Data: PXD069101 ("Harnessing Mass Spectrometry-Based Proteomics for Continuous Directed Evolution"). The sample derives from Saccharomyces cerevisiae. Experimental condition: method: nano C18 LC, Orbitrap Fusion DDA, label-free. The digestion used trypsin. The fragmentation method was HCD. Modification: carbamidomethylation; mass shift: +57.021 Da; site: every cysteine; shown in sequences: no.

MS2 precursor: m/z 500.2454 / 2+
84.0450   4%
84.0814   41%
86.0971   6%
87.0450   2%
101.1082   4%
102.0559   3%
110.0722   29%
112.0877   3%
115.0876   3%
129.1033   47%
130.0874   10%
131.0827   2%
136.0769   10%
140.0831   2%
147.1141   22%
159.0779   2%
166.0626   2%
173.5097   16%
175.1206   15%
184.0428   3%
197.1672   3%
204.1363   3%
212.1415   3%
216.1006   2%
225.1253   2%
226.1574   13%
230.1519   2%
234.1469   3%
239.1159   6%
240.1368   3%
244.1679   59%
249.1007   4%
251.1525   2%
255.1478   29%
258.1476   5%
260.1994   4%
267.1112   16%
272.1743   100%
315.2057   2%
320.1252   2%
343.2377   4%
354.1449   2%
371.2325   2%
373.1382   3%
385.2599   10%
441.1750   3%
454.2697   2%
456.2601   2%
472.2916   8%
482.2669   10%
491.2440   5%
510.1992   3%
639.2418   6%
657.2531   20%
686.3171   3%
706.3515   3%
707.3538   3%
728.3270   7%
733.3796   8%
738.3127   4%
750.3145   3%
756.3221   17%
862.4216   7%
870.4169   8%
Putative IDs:
#1 HESSSEVPK (prob. 0.99)
Modifications: none | Chemical formula: C41H66N12O17 | Error: +9.4 ppm | Matched intensity: 55% | Backbone bonds with an ion: 7 of 8 | Source protein: Threonine dehydratase, mitochondrial (ILV1, P00927) | Organism: Saccharomyces cerevisiae | Precursor neutral mass: 998.476 Da | Order taken from the database: S5-E6
Interpreted peaks: 84.0450 E-H2O immonium, 84.0814 K-NH3 immonium, 101.1082 K immonium, 102.0559 E immonium, 110.0722 H immonium, 129.1033 y_1-H2O, 130.0874 y_1-NH3, 147.1141 y_1, 226.1574 y_2-H2O, 239.1159 a_2, 244.1679 y_2, 249.1007 b_2-H2O, 267.1112 b_2, 320.1252 b_6-H2O++, 343.2377 y_3, 354.1449 b_3, 441.1750 b_4, 454.2697 y_4-H2O, 491.2440 precursor-H2O++, 510.1992 b_5-H2O, 639.2418 b_6-H2O, 657.2531 b_6, 728.3270 a_7, 733.3796 y_7, 738.3127 b_7-H2O, 756.3221 b_7, 862.4216 y_8